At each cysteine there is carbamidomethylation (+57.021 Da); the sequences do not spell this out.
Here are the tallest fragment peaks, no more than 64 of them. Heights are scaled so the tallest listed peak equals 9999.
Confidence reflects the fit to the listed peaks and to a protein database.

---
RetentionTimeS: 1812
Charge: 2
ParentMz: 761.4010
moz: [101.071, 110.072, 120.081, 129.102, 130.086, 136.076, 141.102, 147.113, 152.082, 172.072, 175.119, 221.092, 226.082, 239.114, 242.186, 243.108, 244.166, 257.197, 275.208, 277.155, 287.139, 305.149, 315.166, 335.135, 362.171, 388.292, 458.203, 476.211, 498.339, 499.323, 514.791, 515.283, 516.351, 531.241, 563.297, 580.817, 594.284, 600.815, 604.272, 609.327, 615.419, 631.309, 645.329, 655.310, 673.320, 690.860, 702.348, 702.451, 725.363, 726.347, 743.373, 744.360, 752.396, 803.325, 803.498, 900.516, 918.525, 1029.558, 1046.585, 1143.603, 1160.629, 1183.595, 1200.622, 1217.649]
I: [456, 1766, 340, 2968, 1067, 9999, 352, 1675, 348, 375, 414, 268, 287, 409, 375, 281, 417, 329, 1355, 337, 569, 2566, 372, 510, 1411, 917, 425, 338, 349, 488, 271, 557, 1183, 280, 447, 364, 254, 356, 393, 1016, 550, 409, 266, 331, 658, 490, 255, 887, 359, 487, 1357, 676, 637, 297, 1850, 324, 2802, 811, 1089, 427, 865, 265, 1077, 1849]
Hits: {"(fo)-IYGNQDTSVQLKK": "80%", "anything else": "20%"}
Observed mass: 1520.787 Da
Annotated peaks:
147.113,y1
275.208,y2
388.292,y3
516.351,y4
615.419,y5
702.451,y6
803.498,y7
918.525,y8
1046.585,y9
1160.629,y10
580.817,y10++
1217.649,y11
609.327,y11++
690.860,y12++
305.149,b2
362.171,b3
476.211,b4
604.272,b5
129.102,y1-H2O
130.086,y1-NH3
257.197,y2-H2O
498.339,y4-H2O
499.323,y4-NH3
900.516,y8-H2O
1029.558,y9-NH3
514.791,y9-H2O++
515.283,y9-NH3++
1143.603,y10-NH3
1200.622,y11-NH3
600.815,y11-NH3++
287.139,b2-H2O
458.203,b4-H2O
803.325,b7-NH3
277.155,a2
752.396,precursor-H2O++
172.072,GN internal
221.092,YG internal
242.186,LK internal
243.108,NQ internal
315.166,SVQ internal
335.135,YGN internal
101.071,imm. Q
136.076,imm. Y

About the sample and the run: Digestion of the proteins employed trypsin. Tandem mass spectra were obtained on Q Exactive HF-X.